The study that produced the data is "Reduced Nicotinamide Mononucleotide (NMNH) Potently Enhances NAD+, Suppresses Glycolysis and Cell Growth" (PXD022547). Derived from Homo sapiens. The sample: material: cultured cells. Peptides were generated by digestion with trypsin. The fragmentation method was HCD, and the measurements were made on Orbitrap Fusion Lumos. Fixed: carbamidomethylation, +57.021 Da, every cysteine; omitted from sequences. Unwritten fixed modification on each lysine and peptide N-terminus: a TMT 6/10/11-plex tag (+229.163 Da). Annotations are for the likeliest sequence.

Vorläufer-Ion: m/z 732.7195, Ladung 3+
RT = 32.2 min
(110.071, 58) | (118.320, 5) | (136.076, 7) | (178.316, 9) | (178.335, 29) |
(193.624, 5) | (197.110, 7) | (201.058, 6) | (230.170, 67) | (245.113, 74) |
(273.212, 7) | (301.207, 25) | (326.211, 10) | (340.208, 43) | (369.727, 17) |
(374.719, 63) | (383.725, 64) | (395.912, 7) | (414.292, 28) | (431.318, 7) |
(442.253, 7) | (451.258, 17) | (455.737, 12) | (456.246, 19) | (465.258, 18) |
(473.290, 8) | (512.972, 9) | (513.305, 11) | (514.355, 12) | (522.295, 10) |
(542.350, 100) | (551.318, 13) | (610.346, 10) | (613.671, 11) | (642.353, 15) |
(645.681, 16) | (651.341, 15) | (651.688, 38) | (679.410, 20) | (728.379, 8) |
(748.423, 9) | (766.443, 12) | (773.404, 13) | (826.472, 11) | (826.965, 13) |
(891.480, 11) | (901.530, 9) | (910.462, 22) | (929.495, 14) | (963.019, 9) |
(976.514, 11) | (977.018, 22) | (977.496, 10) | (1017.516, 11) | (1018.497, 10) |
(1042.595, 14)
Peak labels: immonium H 110.071, immonium Y 136.076, cleaved tag 230.170, y2 245.113, a1 273.212, b1 301.207, b4(2+) 340.208, b5-H2O(2+) 374.719, b5(2+) 383.725, b2 414.292, b6-H2O(2+) 456.246, b6(2+) 465.258, int. KD 473.290, a3 514.355, b3 542.350, b4 679.410, b5-H2O 748.423, b5 766.443, b10(2+) 826.472, b6 929.495, b13(2+) 976.514, b13(2+)+i 977.018, y7 1017.516, b7 1042.595
Candidates, best first:
* ALQHSYLHKDEGNPE, 99%
Elemental formula: C91[13C]8H152N24[15N]2O30
Error: -0.5 ppm
Share of listed intensity explained: 65%
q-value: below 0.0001
Residues whose order the peaks leave open: K9-D10, E11-N13, P14-E15